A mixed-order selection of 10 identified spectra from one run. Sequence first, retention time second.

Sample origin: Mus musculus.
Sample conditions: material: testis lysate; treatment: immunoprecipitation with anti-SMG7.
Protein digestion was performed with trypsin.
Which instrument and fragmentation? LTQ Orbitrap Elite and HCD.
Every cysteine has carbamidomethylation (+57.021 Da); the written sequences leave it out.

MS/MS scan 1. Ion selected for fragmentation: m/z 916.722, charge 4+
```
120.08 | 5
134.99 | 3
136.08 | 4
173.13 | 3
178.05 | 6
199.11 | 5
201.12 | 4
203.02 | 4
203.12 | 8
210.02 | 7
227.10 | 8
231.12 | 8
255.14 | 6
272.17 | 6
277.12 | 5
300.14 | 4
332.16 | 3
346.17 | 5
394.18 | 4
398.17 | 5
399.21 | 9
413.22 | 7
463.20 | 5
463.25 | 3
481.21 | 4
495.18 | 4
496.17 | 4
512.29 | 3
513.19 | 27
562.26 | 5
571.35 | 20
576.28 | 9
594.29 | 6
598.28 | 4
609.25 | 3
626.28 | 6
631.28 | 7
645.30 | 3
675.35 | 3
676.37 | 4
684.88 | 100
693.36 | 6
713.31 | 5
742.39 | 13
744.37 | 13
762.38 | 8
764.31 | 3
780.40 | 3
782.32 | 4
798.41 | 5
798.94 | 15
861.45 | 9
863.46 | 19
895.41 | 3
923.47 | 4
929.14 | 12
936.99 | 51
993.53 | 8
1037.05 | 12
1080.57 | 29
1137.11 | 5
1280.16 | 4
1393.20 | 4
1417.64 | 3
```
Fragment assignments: Imm-F 120.08; Imm-Y 136.08; int SL-28 173.13; int PT 199.11; int SL 201.12; a2 203.12; int PE 227.10; b2 231.12; y2-17 255.14; y2 272.17; int FE 277.12; b3 394.18; int PEGN 398.17; b4-18 463.20; int VYSL 463.25; b4 481.21; int PEGND 513.19; y5 571.35; b5-18 576.28; b5 594.29; int PEGNDI 626.28; b6-18 675.35; y13-17^2 676.37; y13^2 684.88; b6 693.36; y14^2 742.39; b7-18 762.38; b7 780.40; y15^2 798.94; b8-18 861.45; y16^2 863.46; y26^3 929.14; y17^2 936.99; y18^2 993.53; y19^2 1037.05; y20^2 1080.57; y21^2 1137.11; y24^2 1280.16; y26^2 1393.20
Putative peptide: MVYSLVSVPEGNDISSIFELDPTTLRGGDSLVPR (prob. 0.99)
RT: 32.7 min

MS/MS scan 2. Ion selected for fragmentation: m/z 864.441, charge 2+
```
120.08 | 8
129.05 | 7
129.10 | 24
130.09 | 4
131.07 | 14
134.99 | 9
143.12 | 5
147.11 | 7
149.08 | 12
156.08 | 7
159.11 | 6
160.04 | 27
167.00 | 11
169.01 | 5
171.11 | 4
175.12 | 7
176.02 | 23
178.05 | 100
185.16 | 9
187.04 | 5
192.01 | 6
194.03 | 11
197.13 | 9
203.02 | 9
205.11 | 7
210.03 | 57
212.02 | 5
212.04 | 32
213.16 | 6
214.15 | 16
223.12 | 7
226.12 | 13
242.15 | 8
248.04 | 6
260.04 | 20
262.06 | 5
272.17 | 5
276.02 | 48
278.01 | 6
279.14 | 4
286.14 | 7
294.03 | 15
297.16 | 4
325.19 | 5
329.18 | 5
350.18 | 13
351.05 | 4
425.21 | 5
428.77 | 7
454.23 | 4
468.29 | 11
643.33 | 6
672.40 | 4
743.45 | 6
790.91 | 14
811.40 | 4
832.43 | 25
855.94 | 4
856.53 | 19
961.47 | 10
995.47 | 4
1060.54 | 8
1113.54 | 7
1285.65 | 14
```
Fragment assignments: Imm-F 120.08; y1-18 129.10; y1-17 130.09; y1 147.11; a2 214.15; b2 242.15; b3 329.18; b4-18 425.21; y11^2 643.33; y7 832.43; y8 961.47; y9 1060.54; y11 1285.65
Putative peptide: QISNPQVEPQNFQAK (prob. 0.99)
RT: 15.2 min

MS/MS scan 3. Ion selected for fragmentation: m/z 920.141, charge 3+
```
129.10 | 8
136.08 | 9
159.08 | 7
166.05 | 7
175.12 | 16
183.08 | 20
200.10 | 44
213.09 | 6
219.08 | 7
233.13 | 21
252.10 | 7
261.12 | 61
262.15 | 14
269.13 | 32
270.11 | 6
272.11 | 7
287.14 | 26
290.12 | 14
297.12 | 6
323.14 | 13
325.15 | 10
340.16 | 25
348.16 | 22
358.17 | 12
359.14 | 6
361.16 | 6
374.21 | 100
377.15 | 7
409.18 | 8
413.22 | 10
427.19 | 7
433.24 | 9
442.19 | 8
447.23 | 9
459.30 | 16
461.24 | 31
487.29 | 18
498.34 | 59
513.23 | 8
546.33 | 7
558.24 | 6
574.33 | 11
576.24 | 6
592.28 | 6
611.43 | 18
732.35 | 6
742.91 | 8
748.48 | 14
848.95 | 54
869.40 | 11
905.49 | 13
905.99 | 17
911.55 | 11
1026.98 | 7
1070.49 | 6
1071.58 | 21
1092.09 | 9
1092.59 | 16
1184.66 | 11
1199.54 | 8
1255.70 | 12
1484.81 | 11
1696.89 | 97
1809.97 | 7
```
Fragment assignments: Imm-Y 136.08; int SA 159.08; y1 175.12; b2-17 183.08; b2 200.10; int PD 213.09; int MS 219.08; int PY-28 233.13; int PY 261.12; b3-18 269.13; int SAM-18 272.11; b3 287.14; int SAM 290.12; b4-18 340.16; int SPY 348.16; b4 358.17; int PYL 374.21; int SAMS 377.15; int PDTQ 442.19; int SPYL 461.24; int PYLI 487.29; y4 498.34; int PDTQA 513.23; b6-18 558.24; b6 576.24; y5 611.43; y12^2 742.91; y6 748.48; y14^2 848.95; y15^2 905.49; y15^2 13C 905.99; y7 911.55; y8 1071.58; y18^2 1092.09; y18^2 13C 1092.59; y9 1184.66; y10 1255.70; y12 1484.81; y14 1696.89; y15 1809.97
Putative peptide: AQSAMSPYLIPDTQALCYHLPLIR (prob. 0.99)
RT: 29.3 min

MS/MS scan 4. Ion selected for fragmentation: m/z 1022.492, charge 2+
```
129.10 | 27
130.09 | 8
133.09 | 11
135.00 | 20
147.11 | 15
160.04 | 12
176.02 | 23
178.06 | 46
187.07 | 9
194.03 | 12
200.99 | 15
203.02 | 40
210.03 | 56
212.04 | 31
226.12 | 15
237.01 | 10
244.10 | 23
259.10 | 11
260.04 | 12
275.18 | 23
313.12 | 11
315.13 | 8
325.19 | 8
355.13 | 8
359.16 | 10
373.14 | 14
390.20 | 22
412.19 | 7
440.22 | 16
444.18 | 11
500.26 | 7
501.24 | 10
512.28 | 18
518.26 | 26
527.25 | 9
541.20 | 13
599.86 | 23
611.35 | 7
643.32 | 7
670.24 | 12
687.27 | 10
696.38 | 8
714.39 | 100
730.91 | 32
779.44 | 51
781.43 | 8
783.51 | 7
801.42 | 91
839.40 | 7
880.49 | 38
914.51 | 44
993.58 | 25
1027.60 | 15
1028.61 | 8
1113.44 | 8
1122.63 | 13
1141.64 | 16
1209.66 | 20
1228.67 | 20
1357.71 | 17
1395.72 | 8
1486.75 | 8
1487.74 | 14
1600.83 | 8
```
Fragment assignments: y1-18 129.10; y1-17 130.09; y1 147.11; int GE 187.07; b3 244.10; int EE 259.10; y3 275.18; int EAN 315.13; int PVQ 325.19; b4-18 355.13; b4 373.14; y4 390.20; int PVQD 440.22; b5 444.18; y5-18 500.26; y5-17 501.24; y5 518.26; b6-17 541.20; b7-17 670.24; b7 687.27; y7-18 696.38; y7 714.39; y8 801.42; y9 914.51; y10 1027.60; b11-17 1113.44; y11 1141.64; y12 1228.67; y13 1357.71; y14 1486.75
Putative peptide: GGEEANEESNLLSPVQDGAK (prob. 0.90)
RT: 18.5 min

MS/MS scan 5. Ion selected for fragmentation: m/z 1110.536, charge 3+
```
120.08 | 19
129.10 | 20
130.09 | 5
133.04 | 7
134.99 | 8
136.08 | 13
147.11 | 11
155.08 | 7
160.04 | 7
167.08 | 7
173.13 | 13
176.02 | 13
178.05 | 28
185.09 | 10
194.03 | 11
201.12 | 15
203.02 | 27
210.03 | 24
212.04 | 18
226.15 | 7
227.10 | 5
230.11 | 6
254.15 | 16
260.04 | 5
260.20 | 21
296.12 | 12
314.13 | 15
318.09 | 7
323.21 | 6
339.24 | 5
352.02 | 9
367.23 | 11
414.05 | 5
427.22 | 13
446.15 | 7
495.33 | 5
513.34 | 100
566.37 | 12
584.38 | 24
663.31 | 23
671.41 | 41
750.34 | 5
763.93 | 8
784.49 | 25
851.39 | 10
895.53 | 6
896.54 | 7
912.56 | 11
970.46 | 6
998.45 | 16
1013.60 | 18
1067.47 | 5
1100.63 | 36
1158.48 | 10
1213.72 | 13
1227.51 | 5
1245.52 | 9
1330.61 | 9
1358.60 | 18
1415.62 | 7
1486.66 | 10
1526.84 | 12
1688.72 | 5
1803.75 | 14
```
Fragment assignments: Imm-F 120.08; y1-18 129.10; y1-17 130.09; Imm-C(cam) 133.04; Imm-Y 136.08; y1 147.11; int PG 155.08; int PS-18 167.08; int SL-28 173.13; int PS 185.09; int SL 201.12; int TQ 230.11; int PGV 254.15; y2 260.20; int PSE-18 296.12; int PSE 314.13; int SDD 318.09; int PGVL 367.23; int PSEL 427.22; y5 513.34; y6 584.38; b5 663.31; y7 671.41; b6 750.34; y15^2 763.93; y8 784.49; b7 851.39; y9-17 895.53; y9 912.56; a8 970.46; b8 998.45; y10 1013.60; y11 1100.63; b9 1158.48; y12 1213.72; b10-18 1227.51; b10 1245.52; a11 1330.61; b11 1358.60; b12 1415.62; b13 1486.66; y15 1526.84; b15 1688.72; b16 1803.75
Putative peptide: YRDLDSTFCSLGASDDPSELSTQLSAPGVLK (prob. 0.99)
RT: 25.9 min

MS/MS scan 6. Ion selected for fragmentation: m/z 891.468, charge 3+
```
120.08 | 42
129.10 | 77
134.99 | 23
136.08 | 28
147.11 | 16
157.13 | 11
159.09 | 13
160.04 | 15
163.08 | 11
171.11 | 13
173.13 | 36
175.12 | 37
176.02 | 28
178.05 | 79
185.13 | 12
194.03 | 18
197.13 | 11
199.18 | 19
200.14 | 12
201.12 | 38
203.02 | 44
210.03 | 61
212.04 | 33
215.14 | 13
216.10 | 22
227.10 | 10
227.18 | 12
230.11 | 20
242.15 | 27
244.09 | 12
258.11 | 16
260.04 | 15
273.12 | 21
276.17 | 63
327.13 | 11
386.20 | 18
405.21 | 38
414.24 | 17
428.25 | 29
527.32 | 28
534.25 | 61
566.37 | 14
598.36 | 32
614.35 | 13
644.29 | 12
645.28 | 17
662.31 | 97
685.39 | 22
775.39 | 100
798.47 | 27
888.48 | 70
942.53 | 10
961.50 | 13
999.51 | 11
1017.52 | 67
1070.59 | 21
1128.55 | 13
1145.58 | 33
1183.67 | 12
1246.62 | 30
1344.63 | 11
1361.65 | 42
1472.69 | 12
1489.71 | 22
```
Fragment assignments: a2 157.13; int VA 171.11; int SL-28 173.13; y1 175.12; b2 185.13; int LL-28 199.18; int AK 200.14; int SL 201.12; int SQ 216.10; int LL 227.18; int TQ 230.11; int QL 242.15; int QD 244.09; int QE 258.11; int GSQ 273.12; y2 276.17; int LGSQ 386.20; y3 405.21; int AKDV 414.24; b4 428.25; b5 527.32; y4 534.25; b6 598.36; y5-18 644.29; y5-17 645.28; y5 662.31; b7 685.39; y6 775.39; b8 798.47; y7 888.48; b10 942.53; y8-18 999.51; y8 1017.52; b11 1070.59; y9-17 1128.55; y9 1145.58; b12 1183.67; y10 1246.62; y11-17 1344.63; y11 1361.65; y12-17 1472.69; y12 1489.71
Putative peptide: LAKDVASLGSQLQDTQELLQEETR (prob. 0.99)
RT: 25.6 min

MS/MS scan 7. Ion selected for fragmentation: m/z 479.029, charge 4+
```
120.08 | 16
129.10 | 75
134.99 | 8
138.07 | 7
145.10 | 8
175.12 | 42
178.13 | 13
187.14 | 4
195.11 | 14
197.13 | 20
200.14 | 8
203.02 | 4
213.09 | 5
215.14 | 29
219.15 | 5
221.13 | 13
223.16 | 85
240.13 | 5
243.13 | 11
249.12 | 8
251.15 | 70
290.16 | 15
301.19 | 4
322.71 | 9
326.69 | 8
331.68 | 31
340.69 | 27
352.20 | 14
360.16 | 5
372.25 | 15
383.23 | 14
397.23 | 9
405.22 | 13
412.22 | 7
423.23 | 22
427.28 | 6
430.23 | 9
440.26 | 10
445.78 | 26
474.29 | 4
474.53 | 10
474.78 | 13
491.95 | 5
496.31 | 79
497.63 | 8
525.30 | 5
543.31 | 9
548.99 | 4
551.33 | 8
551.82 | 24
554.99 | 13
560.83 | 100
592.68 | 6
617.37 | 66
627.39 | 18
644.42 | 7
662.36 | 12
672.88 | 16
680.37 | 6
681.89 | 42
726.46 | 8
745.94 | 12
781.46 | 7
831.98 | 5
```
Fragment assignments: Imm-F 120.08; y1 175.12; int IT-28 187.14; int IT-18 197.13; int AK 200.14; int IT 215.14; int TF-28 221.13; a2 223.16; int EI 243.13; int TF 249.12; b2 251.15; int TAK 301.19; y5^2 322.71; b6-18^2 331.68; b6^2 340.69; b3 352.20; y6^2 372.25; b7^2 397.23; b4-18 405.22; b4 423.23; y3-17 427.28; int TAKE 430.23; y7^2 445.78; parent-18^4 474.53; parent-18^4 13C 474.78; y8^2 496.31; y12^3 497.63; b5 551.33; y9-18^2 551.82; y14^3 554.99; y9^2 560.83; y15^3 592.68; y10^2 617.37; y5-17 627.39; y5 644.42; b6-18 662.36; y11-18^2 672.88; b6 680.37; y11^2 681.89; y6-17 726.46; y12^2 745.94; y13^2 781.46; y14^2 831.98
Putative peptide: HITAKEIETFVSLLRR (prob. 0.99)
RT: 26.8 min

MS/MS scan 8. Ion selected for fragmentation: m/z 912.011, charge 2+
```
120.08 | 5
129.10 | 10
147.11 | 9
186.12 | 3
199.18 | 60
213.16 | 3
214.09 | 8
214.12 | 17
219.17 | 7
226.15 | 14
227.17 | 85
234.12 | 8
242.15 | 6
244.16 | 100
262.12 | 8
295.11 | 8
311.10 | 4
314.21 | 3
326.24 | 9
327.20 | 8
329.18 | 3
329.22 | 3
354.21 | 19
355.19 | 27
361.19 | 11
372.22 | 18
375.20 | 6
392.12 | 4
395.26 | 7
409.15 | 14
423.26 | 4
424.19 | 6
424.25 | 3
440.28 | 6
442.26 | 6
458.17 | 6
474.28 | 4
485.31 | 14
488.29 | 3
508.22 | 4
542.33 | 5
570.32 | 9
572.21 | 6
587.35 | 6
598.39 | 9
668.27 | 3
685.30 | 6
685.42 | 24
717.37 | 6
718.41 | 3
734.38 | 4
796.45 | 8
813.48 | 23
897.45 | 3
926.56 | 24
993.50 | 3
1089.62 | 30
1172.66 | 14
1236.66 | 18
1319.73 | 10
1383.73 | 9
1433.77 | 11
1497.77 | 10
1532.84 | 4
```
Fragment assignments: Imm-F 120.08; y1-18 129.10; y1 147.11; int VN-28 186.12; a2 199.18; int LV 213.16; int VN 214.12; y2-18 226.15; b2 227.17; int NF-28 234.12; int LQ 242.15; y2 244.16; int NF 262.12; int FM(+15.99) 295.11; int M(+15.99)Y 311.10; int SLL 314.21; b3 326.24; int LVN 327.20; int LQS 329.18; y3-18 354.21; y3-17 355.19; int VNF 361.19; y3 372.22; int NFM(+15.99) 409.15; b4-17 423.26; int M(+15.99)YL 424.19; b4 440.28; int LQSL 442.26; int FM(+15.99)Y 458.17; y4 485.31; int VNFM(+15.99) 508.22; b5-17 570.32; int NFM(+15.99)Y 572.21; b5 587.35; y5 598.39; y6 685.42; b6-17 717.37; b6 734.38; y7-17 796.45; y7 813.48; b7 897.45; y8 926.56; b8-17 993.50; y9 1089.62; y10-64 1172.66; y10 1236.66; y11-64 1319.73; y11 1383.73; b12-18 1433.77; y12 1497.77; y13-64 1532.84
Putative peptide: LLVNFM(+15.99)YLQSLLQPK (prob. 0.99)
RT: 34.6 min

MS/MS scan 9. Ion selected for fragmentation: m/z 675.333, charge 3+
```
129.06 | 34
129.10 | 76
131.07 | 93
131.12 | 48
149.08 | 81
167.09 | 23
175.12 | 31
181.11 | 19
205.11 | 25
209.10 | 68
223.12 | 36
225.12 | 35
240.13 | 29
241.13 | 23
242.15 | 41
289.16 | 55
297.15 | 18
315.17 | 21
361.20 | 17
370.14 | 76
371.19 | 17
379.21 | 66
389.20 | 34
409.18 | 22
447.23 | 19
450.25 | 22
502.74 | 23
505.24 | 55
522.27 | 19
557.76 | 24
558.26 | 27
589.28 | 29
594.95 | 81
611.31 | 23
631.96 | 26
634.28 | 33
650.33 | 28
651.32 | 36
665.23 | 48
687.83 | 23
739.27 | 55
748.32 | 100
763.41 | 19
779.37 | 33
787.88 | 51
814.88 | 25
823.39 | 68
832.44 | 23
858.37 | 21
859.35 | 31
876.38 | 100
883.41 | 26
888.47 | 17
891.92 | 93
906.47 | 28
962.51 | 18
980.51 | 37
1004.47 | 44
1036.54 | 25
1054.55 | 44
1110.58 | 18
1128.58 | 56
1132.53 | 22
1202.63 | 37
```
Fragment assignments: y1 175.12; int HA-28 181.11; int HA 209.10; b2-17 225.12; b2 242.15; y2 289.16; b3-18 361.20; int LEQ 371.19; b3 379.21; int HAAE 409.18; b4 450.25; y8^2 502.74; y4 505.24; y9-18^2 557.76; y9-17^2 558.26; y15^3 594.95; y5 634.28; b6 650.33; y11^2 687.83; y6 748.32; b7 763.41; y13-17^2 779.37; y13^2 787.88; y14-17^2 814.88; y14^2 823.39; y7-18 858.37; y7-17 859.35; y7 876.38; y15-17^2 883.41; y15^2 891.92; y8 1004.47; y9 1132.53
Putative peptide: LQHAAELEQKQNESENR (prob. 0.99)
RT: 7.7 min

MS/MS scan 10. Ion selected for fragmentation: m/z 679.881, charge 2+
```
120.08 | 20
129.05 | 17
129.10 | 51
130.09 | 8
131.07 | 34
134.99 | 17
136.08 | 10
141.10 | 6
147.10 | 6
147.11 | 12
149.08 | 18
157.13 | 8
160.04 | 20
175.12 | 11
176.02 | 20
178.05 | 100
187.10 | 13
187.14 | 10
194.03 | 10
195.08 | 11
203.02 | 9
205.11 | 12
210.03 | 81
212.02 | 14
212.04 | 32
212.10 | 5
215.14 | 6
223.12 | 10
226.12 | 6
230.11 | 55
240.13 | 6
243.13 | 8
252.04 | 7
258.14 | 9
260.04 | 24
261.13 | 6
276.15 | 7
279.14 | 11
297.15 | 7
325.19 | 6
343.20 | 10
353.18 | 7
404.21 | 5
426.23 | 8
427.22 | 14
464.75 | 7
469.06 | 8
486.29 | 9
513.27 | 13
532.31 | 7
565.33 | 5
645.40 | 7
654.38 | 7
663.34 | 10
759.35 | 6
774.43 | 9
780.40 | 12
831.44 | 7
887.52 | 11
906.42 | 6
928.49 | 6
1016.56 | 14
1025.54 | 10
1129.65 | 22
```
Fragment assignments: y1-18 129.10; y1-17 130.09; y1 147.11; b2-18 212.10; b2 230.11; y2-18 258.14; y2 276.15; b3-18 325.19; b3 343.20; y3 404.21; y4 532.31; y9^2 565.33; y6 774.43; y7 887.52; y8 1016.56; y9 1129.65
Putative peptide: TQLELELKQEK (prob. 0.99)
RT: 15.9 min